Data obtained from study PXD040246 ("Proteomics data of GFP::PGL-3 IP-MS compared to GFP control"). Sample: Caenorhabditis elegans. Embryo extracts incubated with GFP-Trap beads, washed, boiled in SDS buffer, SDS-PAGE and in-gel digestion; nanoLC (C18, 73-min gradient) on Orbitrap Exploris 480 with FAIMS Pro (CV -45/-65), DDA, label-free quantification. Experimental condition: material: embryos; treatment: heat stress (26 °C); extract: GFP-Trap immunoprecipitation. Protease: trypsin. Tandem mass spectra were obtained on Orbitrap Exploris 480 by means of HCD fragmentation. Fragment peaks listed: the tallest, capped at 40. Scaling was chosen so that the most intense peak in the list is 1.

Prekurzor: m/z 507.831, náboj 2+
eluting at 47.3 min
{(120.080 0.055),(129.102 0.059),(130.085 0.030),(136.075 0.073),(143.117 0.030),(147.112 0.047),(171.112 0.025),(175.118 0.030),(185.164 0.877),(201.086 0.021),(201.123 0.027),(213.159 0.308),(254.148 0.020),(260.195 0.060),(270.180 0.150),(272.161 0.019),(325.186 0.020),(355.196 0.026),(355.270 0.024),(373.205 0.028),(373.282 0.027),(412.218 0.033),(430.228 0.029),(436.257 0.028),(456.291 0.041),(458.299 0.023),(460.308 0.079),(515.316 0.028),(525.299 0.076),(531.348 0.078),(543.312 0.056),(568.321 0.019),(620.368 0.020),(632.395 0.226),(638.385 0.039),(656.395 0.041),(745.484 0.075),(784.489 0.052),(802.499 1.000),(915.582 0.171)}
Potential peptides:
1) VLGLTASLIK (high, 99%)
PTMs: none
Source protein: Endoribonuclease dcr-1 (dcr-1, P34529)
Protein's organism: Caenorhabditis elegans
Marked peaks: y(8) at 802.499; a(2) at 185.164; b(2) at 213.159; y(6) at 632.395; y(9) at 915.582; b(3) at 270.180; y(4) at 460.308; y(5) at 531.348; y(7) at 745.484; y(2) at 260.195; y(1)-H2O at 129.102; y(8)-H2O at 784.489; y(1) at 147.112; y(1)-NH3 at 130.085; int. LG-CO at 143.117; int. LTAS at 373.205; int. SL at 201.123; y(3) at 373.282; int. LG at 171.112; y(3)-H2O at 355.270; y(9)++ at 458.299; int. GLT-H2O at 254.148; int. GLT at 272.161